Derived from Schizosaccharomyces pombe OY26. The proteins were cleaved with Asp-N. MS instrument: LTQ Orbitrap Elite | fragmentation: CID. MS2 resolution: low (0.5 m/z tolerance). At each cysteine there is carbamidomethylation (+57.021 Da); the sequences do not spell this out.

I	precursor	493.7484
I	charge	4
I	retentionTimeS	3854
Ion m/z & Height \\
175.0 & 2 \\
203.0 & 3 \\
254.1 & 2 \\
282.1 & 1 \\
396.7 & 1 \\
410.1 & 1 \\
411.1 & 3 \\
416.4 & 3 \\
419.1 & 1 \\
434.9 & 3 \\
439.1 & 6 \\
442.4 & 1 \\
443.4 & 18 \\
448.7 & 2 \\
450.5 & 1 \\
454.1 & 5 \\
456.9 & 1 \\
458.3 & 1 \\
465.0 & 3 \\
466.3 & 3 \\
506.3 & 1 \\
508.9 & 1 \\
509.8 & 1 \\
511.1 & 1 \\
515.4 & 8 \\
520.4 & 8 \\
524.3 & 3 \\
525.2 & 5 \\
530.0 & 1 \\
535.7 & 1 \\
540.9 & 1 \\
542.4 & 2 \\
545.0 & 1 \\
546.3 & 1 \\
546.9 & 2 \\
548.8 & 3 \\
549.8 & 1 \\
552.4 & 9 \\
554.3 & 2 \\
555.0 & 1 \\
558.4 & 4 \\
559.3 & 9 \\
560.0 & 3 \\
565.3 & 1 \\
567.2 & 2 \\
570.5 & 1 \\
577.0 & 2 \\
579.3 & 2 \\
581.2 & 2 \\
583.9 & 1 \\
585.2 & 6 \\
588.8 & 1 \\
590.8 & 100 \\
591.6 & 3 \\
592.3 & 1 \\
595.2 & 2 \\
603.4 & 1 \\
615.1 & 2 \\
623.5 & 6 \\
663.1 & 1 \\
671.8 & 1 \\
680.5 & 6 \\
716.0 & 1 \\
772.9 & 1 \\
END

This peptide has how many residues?
17 amino acid residues.

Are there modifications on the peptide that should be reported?
None to report.

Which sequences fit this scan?
DSPELANQCGLSRKHIF (prob. 99%)

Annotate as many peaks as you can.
{"y3": 416.4, "y13+++": 515.4, "b5-H2O": 524.3, "b5": 542.4, "y14-H2O+++": 552.4, "y9++": 559.3, "y15+++": 590.8, "y10++": 623.5, "y11++": 680.5}